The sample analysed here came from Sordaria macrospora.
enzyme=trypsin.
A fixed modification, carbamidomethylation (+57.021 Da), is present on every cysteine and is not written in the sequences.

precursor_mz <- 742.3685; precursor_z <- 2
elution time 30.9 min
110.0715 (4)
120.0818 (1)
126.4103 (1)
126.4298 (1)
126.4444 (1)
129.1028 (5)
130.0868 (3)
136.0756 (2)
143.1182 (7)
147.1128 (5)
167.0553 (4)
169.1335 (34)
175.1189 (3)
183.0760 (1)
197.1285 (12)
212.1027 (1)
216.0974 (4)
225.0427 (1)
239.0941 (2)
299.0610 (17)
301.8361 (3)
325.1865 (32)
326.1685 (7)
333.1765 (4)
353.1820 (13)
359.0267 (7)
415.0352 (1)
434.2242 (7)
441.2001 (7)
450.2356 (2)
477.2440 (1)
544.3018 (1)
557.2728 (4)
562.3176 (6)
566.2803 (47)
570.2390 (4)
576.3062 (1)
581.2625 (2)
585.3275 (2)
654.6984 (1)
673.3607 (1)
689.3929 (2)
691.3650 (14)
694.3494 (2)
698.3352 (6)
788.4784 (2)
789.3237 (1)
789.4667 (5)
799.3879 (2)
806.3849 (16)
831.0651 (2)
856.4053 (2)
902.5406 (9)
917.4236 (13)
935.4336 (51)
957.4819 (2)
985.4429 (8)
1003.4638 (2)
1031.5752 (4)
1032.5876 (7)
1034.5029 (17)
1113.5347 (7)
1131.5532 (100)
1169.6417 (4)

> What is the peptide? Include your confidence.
{"[-17.0265]-QAGLPVEDEKTGEK": 0.99}

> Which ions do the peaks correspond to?
y10+ (1131.5532), y8+ (935.4336), y10++ (566.2803), internal-PV-CO (169.1335), a4+ (325.1865), y9+ (1034.5029), y7+ (806.3849), y6+ (691.3650), b4+ (353.1820), y8-H2O+ (917.4236), internal-PV (197.1285), internal-PVE (326.1685), internal-PVED (441.2001), y4+ (434.2242), y10-H2O+ (1113.5347), internal-PVEDEK (698.3352), y5+ (562.3176), y1-H2O+ (129.1028), y1+ (147.1128), y10-H2O++ (557.2728), internal-PVEDE (570.2390), y3+ (333.1765), y1-NH3+ (130.0868), b5+ (450.2356), a3+ (212.1027), y5-H2O+ (544.3018), b2+ (183.0760)
Looks chimeric with: SQVHEIVLVGGSTR (2+), giving y1+ (175.1189), b2+ (216.0974), y5+ (477.2440), y6+ (576.3062), y7+ (689.3929), b6+ (694.3494)